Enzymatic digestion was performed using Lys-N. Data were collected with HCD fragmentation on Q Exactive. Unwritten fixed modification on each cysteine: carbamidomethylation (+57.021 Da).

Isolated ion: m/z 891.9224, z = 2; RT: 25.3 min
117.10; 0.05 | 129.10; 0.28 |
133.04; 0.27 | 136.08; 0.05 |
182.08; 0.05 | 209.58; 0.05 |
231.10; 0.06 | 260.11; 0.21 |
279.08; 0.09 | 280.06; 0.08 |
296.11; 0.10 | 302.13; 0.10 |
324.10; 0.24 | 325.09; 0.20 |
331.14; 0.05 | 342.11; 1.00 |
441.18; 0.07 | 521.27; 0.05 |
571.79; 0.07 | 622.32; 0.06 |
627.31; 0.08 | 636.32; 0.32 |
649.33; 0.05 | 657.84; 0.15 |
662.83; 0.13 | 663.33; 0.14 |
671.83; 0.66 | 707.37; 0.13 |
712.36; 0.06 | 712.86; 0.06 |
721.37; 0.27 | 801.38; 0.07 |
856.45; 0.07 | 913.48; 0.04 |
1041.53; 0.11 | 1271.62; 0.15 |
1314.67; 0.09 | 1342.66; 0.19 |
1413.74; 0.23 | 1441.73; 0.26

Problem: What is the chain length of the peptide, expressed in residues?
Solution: 15 amino acid residues.

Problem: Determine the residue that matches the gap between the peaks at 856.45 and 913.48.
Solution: Gap 57.03: glycine (G), residue mass 57.02.

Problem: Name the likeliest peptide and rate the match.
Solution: KLEEREAGQTEAVCY
ID confidence: 99%

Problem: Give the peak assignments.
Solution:
- 342.11: y2
- 671.83: b12++
- 636.32: b11++
- 133.04: immonium C(cam)
- 721.37: b13++
- 1441.73: b13
- 324.10: y2-H2O
- 1413.74: a13
- 260.11: VC internal
- 1342.66: b12
- 1271.62: b11
- 663.33: b12-NH3++
- 662.83: b12-H2O++
- 1041.53: b9
- 302.13: TEA internal
- 1314.67: a12
- 627.31: b11-H2O++
- 856.45: b7
- 801.38: b14++
- 441.18: y3
- 571.79: b10++
- 231.10: TE internal
- 712.86: b13-NH3++
- 712.36: b13-H2O++
- 331.14: AVC internal
- 136.08: immonium Y
- 521.27: b9++
- 182.08: y1
- 913.48: b8

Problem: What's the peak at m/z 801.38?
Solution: At m/z 801.38: b14++, corresponding to the first 14 residues (KLEEREAGQTEAVC), charge 2+.